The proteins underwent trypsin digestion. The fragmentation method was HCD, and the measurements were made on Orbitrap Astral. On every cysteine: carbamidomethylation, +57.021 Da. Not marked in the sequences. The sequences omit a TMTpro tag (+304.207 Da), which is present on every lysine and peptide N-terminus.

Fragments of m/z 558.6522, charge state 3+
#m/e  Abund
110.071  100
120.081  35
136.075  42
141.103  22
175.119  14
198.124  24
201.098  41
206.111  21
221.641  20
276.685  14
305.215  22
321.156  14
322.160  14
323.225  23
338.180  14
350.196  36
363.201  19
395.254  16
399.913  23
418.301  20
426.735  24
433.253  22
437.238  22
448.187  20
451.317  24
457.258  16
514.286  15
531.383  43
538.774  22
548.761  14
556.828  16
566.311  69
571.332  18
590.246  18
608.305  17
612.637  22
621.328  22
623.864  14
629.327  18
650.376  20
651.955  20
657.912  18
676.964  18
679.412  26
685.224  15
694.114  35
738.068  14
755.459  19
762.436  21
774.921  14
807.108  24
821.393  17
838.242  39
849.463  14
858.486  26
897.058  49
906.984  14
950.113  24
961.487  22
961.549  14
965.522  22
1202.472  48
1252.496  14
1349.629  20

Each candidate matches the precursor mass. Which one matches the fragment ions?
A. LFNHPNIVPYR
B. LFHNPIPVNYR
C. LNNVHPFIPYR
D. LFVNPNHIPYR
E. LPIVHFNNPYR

LFNHPNIVPYR, choice A. Totals of matched b and y ions: 7 for A, 5 for B, 3 for C, 3 for D and 3 for E.

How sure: almost certain, 98%
Identified fragments: y1+ at 175.119; y2+ at 338.180; y7+ at 858.486; b1+ at 418.301; b3+ at 679.412; b5++ at 457.258; b6++ at 514.286; y2-NH3+ at 321.156; Imm-H at 110.071; Imm-F at 120.081; Imm-Y at 136.075; intact tag at 305.215